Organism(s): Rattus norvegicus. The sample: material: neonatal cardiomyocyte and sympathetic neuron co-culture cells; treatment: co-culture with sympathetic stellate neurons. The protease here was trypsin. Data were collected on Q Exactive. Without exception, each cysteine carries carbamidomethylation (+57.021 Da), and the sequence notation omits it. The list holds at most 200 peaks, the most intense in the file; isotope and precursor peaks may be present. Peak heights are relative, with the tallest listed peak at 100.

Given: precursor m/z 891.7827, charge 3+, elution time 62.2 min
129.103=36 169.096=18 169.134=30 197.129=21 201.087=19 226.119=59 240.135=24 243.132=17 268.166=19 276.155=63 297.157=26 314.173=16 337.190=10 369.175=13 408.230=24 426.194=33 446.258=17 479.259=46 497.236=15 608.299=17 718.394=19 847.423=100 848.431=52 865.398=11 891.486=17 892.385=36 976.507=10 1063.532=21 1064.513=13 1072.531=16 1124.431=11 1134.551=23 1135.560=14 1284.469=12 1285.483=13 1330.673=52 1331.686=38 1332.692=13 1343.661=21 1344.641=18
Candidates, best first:
1. APAPAAPAAEPQAEAPVASSEQSVAVKE (prob. 99%)
Mass error: -1.1 ppm
Share of listed intensity explained: 76%
Cleavages seen: 14 of 27
Stretches of unproven order: A1-P2, P7-A9, P11-Q12, A13-A15, P16-V17, S20-V24, A25-V26, K27-E28
Fragment ions:
169.096: b2
169.134: int. PV-28
197.129: int. PV
201.087: int. AE
226.119: int. PQ
240.135: b3
268.166: int. APV
276.155: y2
297.157: int. PQA
337.190: b4
369.175: int. PAAE
408.230: b5
446.258: y4
479.259: b6
497.236: int. PQAEA
718.394: b9
847.423: b10
848.431: b10 13C
976.507: y9
1063.532: y10
1072.531: b12
1134.551: y11
1135.560: y11 13C
1330.673: y13
1331.686: y13 13C
1332.692: y13 13C2
1343.661: b15